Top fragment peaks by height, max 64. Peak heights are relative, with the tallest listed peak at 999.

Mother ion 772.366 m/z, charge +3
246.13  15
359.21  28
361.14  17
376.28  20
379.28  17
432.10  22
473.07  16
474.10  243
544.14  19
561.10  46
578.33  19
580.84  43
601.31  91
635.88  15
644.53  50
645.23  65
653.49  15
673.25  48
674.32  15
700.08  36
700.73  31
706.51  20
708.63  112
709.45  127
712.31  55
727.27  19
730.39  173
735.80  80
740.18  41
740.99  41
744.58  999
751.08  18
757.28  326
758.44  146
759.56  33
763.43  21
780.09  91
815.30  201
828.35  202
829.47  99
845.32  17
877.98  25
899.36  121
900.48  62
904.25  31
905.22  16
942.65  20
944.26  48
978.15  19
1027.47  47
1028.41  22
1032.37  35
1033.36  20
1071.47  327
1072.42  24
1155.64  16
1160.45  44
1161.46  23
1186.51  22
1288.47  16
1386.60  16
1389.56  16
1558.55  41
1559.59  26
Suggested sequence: [TMT6plex]-DQAEAC[Carbamidomethyl]QQQQAAPVEADAR [very high]
Formula: C90[13C]4H152N29[15N]O36S | Monoisotopic mass: 2314.0811 Da | Bonds covered: 13 of 18 | Observed mass: 2314.076 Da | Residues whose order the peaks leave open: D1-E4, A5-C6, P13-V14
Assignments:
m/z 744.58: b11^2
m/z 1071.47: b18^2
m/z 757.28: y7
m/z 828.35: y8
m/z 758.44: y7 13C
m/z 899.36: y9
m/z 708.63: b10^2
m/z 829.47: y8 13C
m/z 780.09: b12^2
m/z 900.48: y9 13C
m/z 673.25: b4
m/z 1027.47: y10
m/z 561.10: y5
m/z 1160.45: b8
m/z 1558.55: b12
m/z 1032.37: b7
m/z 904.25: b6
m/z 1559.59: b12 13C
m/z 1161.46: b8 13C
m/z 1028.41: y10 13C
m/z 432.10: y4
m/z 706.51: y13^2
m/z 1033.36: b7 13C
m/z 361.14: y3
m/z 905.22: b6 13C
m/z 1288.47: b9
m/z 246.13: y2
m/z 674.32: b4 13C

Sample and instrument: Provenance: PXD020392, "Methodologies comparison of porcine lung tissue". The material is from Sus scrofa domesticus. Sample conditions: material: lung tissue; tmt mix: control and hydrogen sulfide inhalation lung samples; fraction: fraction 4. Cleavage enzyme: trypsin. Measured on Orbitrap Fusion Lumos (CID). Fragments were measured at unit resolution, so match them within 0.5 m/z.